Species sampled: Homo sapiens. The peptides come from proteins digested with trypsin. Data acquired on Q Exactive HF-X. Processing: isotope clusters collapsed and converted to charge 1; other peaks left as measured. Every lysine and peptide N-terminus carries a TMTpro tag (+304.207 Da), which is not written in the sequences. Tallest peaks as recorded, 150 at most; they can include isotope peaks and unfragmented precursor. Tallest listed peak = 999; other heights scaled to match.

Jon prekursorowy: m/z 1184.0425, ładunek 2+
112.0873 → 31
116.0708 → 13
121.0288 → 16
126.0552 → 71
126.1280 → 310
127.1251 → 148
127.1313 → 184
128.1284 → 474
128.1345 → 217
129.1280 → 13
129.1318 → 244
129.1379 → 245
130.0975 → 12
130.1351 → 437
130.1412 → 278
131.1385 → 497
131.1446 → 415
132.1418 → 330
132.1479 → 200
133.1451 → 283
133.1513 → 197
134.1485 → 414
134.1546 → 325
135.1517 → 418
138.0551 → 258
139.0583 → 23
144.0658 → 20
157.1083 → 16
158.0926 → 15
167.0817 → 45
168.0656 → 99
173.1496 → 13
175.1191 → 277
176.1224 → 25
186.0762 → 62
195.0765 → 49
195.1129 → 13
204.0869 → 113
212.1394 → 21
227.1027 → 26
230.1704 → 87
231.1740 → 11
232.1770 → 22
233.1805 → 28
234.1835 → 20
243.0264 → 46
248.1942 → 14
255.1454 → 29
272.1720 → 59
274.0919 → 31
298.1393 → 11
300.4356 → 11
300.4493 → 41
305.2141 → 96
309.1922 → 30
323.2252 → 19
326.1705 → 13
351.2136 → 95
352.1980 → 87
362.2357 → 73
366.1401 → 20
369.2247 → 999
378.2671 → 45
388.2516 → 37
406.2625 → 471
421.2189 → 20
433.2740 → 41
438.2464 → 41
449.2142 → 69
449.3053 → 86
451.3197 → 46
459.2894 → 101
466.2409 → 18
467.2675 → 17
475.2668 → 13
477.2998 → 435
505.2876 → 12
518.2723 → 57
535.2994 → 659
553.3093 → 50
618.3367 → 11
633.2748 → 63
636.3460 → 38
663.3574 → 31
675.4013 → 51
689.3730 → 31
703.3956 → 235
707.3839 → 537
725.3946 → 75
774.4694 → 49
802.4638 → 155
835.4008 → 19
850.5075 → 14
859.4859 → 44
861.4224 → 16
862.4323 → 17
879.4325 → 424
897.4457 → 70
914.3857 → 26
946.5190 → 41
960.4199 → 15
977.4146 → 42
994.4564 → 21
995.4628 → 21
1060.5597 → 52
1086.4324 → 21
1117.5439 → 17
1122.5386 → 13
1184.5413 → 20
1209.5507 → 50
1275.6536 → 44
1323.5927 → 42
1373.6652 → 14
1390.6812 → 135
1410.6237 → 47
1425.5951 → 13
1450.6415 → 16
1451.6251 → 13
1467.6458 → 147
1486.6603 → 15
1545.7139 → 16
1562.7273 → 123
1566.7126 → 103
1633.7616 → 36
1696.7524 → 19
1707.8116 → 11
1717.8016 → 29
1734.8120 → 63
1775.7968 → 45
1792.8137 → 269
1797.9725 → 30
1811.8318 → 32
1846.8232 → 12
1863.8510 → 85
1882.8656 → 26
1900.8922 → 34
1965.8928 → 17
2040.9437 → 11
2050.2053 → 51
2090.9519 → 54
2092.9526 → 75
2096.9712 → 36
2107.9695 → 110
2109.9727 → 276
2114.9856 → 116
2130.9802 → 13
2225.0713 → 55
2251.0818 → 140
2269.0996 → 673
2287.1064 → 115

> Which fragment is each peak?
[(175.1191, "y1"), (272.1720, "y2"), (369.2247, "y3"), (633.2748, "y5"), (977.4146, "y9"), (406.2625, "b1"), (477.2998, "b2"), (703.3956, "b4"), (802.4638, "b5"), (859.4859, "b6"), (946.5190, "b7"), (1060.5597, "b8"), (1275.6536, "b10"), (1390.6812, "b11"), (1562.7273, "b13"), (1633.7616, "b14"), (1734.8120, "b15"), (157.1083, "y1-H2O"), (158.0926, "y1-NH3"), (255.1454, "y2-NH3"), (351.2136, "y3-H2O"), (352.1980, "y3-NH3"), (438.2464, "y4-H3PO4"), (535.2994, "y5-H3PO4"), (636.3460, "y6-H3PO4"), (707.3839, "y7-H3PO4"), (879.4325, "y9-H3PO4"), (994.4564, "y10-H3PO4"), (1209.5507, "y12-H3PO4"), (1323.5927, "y13-H3PO4"), (1410.6237, "y14-H3PO4"), (1467.6458, "y15-H3PO4"), (1566.7126, "y16-H3PO4"), (1792.8137, "y18-H3PO4"), (1863.8510, "y19-H3PO4"), (459.2894, "b2-H2O"), (1545.7139, "b13-NH3"), (1900.8922, "b17-H3PO4"), (378.2671, "a1"), (449.3053, "a2"), (675.4013, "a4"), (774.4694, "a5"), (195.1129, "internal PP"), (227.1027, "internal PE"), (298.1393, "internal APE"), (326.1705, "internal PEV"), (112.0873, "imm R-NH3"), (305.2141, "cleaved tag"), (126.1280, "tag reporter"), (127.1251, "tag reporter"), (127.1313, "tag reporter"), (128.1284, "tag reporter"), (128.1345, "tag reporter"), (129.1280, "tag reporter"), (129.1318, "tag reporter"), (129.1379, "tag reporter"), (130.1351, "tag reporter"), (130.1412, "tag reporter"), (131.1385, "tag reporter"), (131.1446, "tag reporter"), (132.1418, "tag reporter"), (132.1479, "tag reporter"), (133.1451, "tag reporter"), (133.1513, "tag reporter"), (134.1485, "tag reporter"), (134.1546, "tag reporter"), (135.1517, "tag reporter"), (176.1224, "y1 13C"), (995.4628, "y10-H3PO4 13C")]

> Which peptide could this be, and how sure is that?
TAPEVGSNSQDGDATPS(ph)PPR
ID confidence: near certain

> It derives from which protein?
Proline-rich protein 33 (PRR33, A8MZF0), residues 51 to 70.

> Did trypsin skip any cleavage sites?
No site was missed.